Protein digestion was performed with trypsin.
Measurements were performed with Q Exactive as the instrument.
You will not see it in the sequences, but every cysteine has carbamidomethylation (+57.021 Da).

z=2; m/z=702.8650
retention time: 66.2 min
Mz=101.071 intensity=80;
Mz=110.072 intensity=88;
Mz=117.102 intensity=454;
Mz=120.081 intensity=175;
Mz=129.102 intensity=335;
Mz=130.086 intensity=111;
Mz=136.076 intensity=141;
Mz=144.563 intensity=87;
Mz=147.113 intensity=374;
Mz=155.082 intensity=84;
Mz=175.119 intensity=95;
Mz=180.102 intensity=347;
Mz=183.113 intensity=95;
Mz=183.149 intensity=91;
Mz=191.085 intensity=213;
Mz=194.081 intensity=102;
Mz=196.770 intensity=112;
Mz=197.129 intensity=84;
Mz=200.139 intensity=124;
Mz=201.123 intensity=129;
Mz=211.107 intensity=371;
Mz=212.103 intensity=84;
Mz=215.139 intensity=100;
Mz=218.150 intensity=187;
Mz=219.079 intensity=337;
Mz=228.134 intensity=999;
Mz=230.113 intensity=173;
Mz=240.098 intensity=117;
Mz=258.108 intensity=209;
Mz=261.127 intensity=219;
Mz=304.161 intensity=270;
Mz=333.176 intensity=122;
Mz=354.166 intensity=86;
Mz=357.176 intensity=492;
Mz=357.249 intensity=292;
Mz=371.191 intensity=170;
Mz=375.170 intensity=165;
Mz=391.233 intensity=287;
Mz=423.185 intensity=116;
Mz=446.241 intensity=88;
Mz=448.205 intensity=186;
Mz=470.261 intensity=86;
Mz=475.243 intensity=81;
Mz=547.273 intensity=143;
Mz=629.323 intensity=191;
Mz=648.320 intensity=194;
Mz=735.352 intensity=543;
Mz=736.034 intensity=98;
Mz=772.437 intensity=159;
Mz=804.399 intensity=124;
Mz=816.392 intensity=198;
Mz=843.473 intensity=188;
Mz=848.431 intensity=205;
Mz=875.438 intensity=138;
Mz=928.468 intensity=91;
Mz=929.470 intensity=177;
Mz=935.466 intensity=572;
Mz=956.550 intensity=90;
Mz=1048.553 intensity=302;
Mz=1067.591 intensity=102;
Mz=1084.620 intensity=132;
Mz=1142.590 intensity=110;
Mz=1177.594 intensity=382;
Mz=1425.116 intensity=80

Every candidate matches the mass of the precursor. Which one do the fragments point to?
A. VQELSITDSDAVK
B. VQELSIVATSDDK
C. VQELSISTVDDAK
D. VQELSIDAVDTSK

C

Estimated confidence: 99%
Explained peaks: 101.071 = immonium Q, 129.102 = y1-H2O, 130.086 = y1-NH3, 147.113 = y1, 200.139 = a2, 201.123 = y2-NH3, 211.107 = b2-NH3, 218.150 = y2, 228.134 = b2, 230.113 = internal-QE-CO, 240.098 = internal-QE-H2O, 258.108 = internal-QE, 333.176 = y3, 357.176 = b3, 371.191 = internal-QEL, 448.205 = y4, 470.261 = b4, 547.273 = y5, 648.320 = y6, 735.352 = y7, 848.431 = y8, 935.466 = y9, 1048.553 = y10, 1177.594 = y11